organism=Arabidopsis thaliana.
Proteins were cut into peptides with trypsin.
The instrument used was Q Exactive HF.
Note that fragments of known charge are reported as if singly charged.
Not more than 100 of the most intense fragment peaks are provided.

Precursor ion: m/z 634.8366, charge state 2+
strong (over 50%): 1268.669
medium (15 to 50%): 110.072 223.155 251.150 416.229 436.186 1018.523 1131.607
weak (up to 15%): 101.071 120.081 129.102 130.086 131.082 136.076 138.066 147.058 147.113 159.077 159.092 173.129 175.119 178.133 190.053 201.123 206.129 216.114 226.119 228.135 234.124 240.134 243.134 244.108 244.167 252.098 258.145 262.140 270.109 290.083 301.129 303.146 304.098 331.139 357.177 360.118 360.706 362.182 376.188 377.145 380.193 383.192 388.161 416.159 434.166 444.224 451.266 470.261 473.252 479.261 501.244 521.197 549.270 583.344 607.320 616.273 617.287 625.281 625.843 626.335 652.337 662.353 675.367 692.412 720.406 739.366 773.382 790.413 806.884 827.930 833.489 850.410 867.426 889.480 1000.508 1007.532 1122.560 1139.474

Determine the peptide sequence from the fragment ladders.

Since the precursor at m/z 634.8366 has charge 2+, its neutral mass is 1267.659 Da.

y ladder (C-terminus first), start = water + proton (19.018):
y1 147.113: +128.095 = K
y2 262.140: +115.027 = D
y? 436.186: +174.046 = a mass that would fit S + S
y? 549.270: +113.084 = L/I
y? 662.353: +113.083 = L/I
y? 790.413: +128.060 = Q
y? 889.480: +99.067 = V
y? 1018.523: +129.043 = E
y? 1131.607: +113.084 = L/I
MH+ exceeds the last y ion by 137.06, corresponding to H

Take a proton (1.007) as the start and read the b series from the N-terminus:
b2 251.150: +250.143 = a gap that may be H + L/I (this step gives no order)
b3 380.193: +129.043 = E
b4 479.261: +99.068 = V
b5 607.320: +128.059 = Q
b6 720.406: +113.086 = L/I
b7 833.489: +113.083 = L/I
b? 1007.532: +174.043 = a gap (residues unknown)
b? 1122.560: +115.028 = D
From the final b ion to the whole peptide (MH+ minus water): 128.10 = K

Reading, N- to C-terminus: HLEVQLL[174.043 Da]DK (unresolved stretches are given as masses). I and L are not distinguished.

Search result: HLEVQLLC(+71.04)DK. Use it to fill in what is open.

174.043 = C(+71.04) (calculated 174.046)
Its calculated mass is 1267.659 Da, and the precursor gives 1267.659.

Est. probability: 0.90
Identified fragments: 101.071 imm. Q, 110.072 imm. H, 129.102 y1-H2O, 130.086 y1-NH3, 147.113 y1, 223.155 a2, 228.135 internal VQ, 243.134 internal LE, 251.150 b2, 262.140 y2, 290.083 internal C(+71.04)D, 357.177 internal EVQ, 360.706 b6 2+, 362.182 b3-H2O, 380.193 b3, 436.186 y3, 451.266 a4, 470.261 internal LEVQ, 479.261 b4, 549.270 y4, 607.320 b5, 662.353 y5, 692.412 a6, 720.406 b6, 773.382 y6-NH3, 790.413 y6, 833.489 b7, 889.480 y7, 1000.508 y8-H2O, 1007.532 b8, 1018.523 y8, 1122.560 b9, 1131.607 y9, 1268.669 prec